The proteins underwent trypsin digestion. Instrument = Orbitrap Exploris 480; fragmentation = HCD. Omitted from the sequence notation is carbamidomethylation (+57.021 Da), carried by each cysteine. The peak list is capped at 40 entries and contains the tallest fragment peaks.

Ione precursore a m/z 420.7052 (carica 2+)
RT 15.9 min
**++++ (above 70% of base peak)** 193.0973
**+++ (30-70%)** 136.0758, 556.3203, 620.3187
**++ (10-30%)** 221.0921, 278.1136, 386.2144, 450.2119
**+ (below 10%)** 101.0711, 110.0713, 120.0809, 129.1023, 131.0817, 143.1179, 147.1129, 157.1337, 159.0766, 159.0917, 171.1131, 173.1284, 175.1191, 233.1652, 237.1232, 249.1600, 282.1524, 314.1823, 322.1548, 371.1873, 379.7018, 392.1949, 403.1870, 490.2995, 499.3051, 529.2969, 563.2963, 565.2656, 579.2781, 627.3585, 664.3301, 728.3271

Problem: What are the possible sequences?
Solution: GYGLQM[Oxidation]R, 0.99

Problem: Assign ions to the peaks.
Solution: 101.0711 is immonium Q, 136.0758 is immonium Y, 143.1179 is int. GL-CO, 171.1131 is int. GL, 175.1191 is y1, 193.0973 is a2, 221.0921 is b2, 278.1136 is b3, 282.1524 is y4²⁺, 322.1548 is y2, 386.2144 is y3-CH4SO, 392.1949 is y6²⁺, 450.2119 is y3, 556.3203 is y5-CH4SO, 563.2963 is y4, 620.3187 is y5

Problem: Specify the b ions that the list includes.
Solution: b2 and b3.

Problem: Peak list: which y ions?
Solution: y1, y2, y3, y4, y5 and y6.

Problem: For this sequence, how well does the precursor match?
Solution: Calculated m/z: 420.7053; error: -0.1 ppm.

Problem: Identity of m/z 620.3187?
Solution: Peak at m/z 620.3187, assigned y5: the last 5 residues (GLQMR), charge 1+.